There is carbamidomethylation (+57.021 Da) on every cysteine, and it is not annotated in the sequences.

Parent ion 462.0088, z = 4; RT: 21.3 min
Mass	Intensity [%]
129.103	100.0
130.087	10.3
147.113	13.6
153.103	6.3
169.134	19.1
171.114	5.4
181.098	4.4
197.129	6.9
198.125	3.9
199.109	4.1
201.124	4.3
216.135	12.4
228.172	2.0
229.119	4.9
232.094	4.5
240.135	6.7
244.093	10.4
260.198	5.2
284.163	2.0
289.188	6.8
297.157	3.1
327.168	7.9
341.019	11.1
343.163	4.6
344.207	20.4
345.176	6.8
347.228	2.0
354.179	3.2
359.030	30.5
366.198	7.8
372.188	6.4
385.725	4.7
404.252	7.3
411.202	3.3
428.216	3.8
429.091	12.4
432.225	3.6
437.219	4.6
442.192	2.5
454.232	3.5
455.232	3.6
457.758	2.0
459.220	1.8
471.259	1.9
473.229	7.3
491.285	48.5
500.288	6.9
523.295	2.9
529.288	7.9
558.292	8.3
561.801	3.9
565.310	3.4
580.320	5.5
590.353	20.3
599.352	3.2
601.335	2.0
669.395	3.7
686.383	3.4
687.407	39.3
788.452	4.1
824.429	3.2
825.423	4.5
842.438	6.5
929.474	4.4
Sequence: SKENVKGGEKTPVSGSLK
Estimated probability: 0.99
Other candidates: none in contention
Modifications: none; Monoisotopic mass: 1844.0003 Da; Mass error: +3.1 ppm; Bonds covered: 15 of 17; Source protein: THO complex subunit 2 (THOC2, Q8NI27); Residues: 1375-1392; Taxon: Homo sapiens; Observed mass: 1844.006 Da; Stretches of unproven order: S1-K2
Matched peaks: 129.103 -> y1-H2O, 130.087 -> y1-NH3, 147.113 -> y1, 169.134 -> internal-PV-CO, 197.129 -> internal-PV, 198.125 -> b2-H2O, 199.109 -> b2-NH3, 201.124 -> internal-SL, 216.135 -> b2, 228.172 -> internal-VK, 232.094 -> internal-SGS, 244.093 -> internal-EN, 260.198 -> y2, 284.163 -> internal-PVS, 327.168 -> b3-H2O, 343.163 -> internal-ENV, 344.207 -> y7^2, 345.176 -> b3, 347.228 -> y3, 354.179 -> internal-KEN-H2O, 372.188 -> internal-KEN, 385.725 -> y8-H2O^2, 404.252 -> y4, 428.216 -> internal-PVSGS, 442.192 -> b4-NH3, 457.758 -> precursor-NH3^4, 459.220 -> b4, 471.259 -> internal-KENV, 491.285 -> y5, 523.295 -> y10^2, 529.288 -> b10^2, 558.292 -> b5, 580.320 -> y12^2, 590.353 -> y6, 669.395 -> y7-H2O, 686.383 -> b6, 687.407 -> y7, 788.452 -> y8, 929.474 -> b9

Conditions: The sample was prepared from Homo sapiens. Digestion was done with trypsin. Fragmentation mode: HCD.